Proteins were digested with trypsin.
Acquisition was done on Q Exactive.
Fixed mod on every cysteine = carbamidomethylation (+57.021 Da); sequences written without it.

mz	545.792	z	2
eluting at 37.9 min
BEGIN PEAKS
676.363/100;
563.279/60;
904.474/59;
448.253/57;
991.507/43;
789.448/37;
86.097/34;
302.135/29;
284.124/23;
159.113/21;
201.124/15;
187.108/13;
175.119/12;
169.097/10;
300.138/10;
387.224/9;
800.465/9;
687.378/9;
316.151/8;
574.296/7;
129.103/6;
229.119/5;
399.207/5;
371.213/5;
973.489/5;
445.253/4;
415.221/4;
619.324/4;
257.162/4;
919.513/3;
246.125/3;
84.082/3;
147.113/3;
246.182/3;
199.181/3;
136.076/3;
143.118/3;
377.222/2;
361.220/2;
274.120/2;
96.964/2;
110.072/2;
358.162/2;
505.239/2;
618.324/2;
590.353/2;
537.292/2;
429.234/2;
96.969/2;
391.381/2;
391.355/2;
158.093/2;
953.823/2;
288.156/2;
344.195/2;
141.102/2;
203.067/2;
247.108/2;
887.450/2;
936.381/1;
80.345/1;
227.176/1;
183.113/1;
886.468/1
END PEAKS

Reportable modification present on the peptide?
No.

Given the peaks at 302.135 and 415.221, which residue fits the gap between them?
The observed gap, 113.086, agrees with the residue mass of leucine or isoleucine (L/I), 113.084.

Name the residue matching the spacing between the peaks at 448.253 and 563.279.
For a gap of 115.026, the match is aspartate (D), with residue mass 115.027.

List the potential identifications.
VSDIIDSSVR (99%)

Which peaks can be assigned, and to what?
Imm-L/I 86.097, y1-NH3 158.093, a2 159.113, b2-H2O 169.097, y1 175.119, b2 187.108, int. II-CO 199.181, int. DI-CO 201.124, int. SD 203.067, int. II 227.176, int. DI 229.119, y2-NH3 257.162, b3-H2O 284.124, b3 302.135, int. SDI 316.151, y3-NH3 344.195, y3 361.220, a4 387.224, b4 415.221, int. SDII 429.234, y4 448.253, y5 563.279, y6 676.363, y7 789.448, y8-H2O 886.468, y8-NH3 887.450, y8 904.474, y9-H2O 973.489, y9 991.507
Further peaks fit a co-eluting peptide: QYLIENGVR, charge 2, m/z 546.30; its peaks: y4 445.253, y5 574.296, y6 687.378, y7 800.465